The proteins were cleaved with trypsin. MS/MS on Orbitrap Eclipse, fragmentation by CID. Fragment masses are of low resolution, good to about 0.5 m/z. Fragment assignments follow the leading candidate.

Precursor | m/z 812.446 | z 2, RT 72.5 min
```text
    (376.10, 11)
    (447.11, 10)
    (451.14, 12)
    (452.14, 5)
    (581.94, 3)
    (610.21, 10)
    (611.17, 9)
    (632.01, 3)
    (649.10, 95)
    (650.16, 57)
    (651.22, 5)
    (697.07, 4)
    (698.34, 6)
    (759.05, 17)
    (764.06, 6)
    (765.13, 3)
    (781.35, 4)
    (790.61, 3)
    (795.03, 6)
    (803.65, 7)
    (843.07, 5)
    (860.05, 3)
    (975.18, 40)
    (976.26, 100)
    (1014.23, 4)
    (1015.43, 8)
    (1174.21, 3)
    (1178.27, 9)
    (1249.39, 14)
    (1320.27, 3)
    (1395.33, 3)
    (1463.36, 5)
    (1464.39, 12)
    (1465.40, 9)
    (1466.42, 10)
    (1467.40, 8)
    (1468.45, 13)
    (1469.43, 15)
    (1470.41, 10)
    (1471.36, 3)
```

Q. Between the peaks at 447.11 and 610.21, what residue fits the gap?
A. Observed difference: 163.10. Matching residue: tyrosine (Y). Residue mass: 163.06.

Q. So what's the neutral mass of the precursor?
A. 1622.877 Da. Working: subtract the proton mass 1.00728 from the m/z, then multiply by 2.

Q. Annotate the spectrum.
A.
y1+ +K[+304.2071] 451.14
y3+ +PT 649.10
y6+ +SYD 1014.23
b1+ +[+304.2071]-A 376.10
b2+ +A 447.11
b3+ +Y 610.21
b4+ +S 697.07
b6+ +YD 975.18
y1+ M+1 452.14

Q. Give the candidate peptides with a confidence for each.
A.
* [+304.2071]-AAYSYDPTK[+304.2071] [firm, 99%]

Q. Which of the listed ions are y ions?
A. y1, y3 and y6.

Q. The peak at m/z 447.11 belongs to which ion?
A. m/z 447.11 is assigned as b2+, that is, the first 2 residues (AA), charge 1+.

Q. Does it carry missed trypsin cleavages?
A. Zero.

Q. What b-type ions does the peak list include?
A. b1, b2, b3, b4 and b6.